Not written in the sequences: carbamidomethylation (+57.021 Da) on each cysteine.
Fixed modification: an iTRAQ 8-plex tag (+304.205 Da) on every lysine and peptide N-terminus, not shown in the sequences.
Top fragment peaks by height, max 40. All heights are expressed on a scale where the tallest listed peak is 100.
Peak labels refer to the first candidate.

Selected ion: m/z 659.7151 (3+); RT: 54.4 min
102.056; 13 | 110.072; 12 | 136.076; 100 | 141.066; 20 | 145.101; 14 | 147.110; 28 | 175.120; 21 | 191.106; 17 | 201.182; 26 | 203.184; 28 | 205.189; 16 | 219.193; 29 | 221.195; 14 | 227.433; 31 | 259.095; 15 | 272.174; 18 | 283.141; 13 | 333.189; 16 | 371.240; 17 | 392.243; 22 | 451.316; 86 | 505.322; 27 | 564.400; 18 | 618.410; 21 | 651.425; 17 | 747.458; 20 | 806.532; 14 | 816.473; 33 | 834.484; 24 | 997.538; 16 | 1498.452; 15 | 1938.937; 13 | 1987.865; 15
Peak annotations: 451.316 (y(1) +K) | 564.400 (y(2) +I) | 651.425 (y(3) +S) | 392.243 (b(1) +S) | 505.322 (b(2) +I) | 618.410 (b(3) +L) | 747.458 (b(4) +E) | 834.484 (b(5) +S) | 997.538 (b(6) +Y) | 816.473 (b(5)-H2O) | 102.056 (imm. E) | 136.076 (imm. Y)
Assignment: SILESYLTDSIK (prob. 99%)
PTMs: only the fixed ones; Elemental formula: C75[13C]14H149N19[15N]2O28; Monoisotopic mass: 1976.1291 Da; Precursor error: -2.9 ppm; Intensity explained: 50%; Bond coverage: 9 of 11; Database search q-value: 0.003; Residues the ladder does not order: L7-D9

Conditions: The sample is from Capra hircus. Sample conditions: strain: Anhui white goat; material: ovary; itraq mix: prepubertal and pubertal ovaries. Enzyme: trypsin. Measured on Q Exactive HF.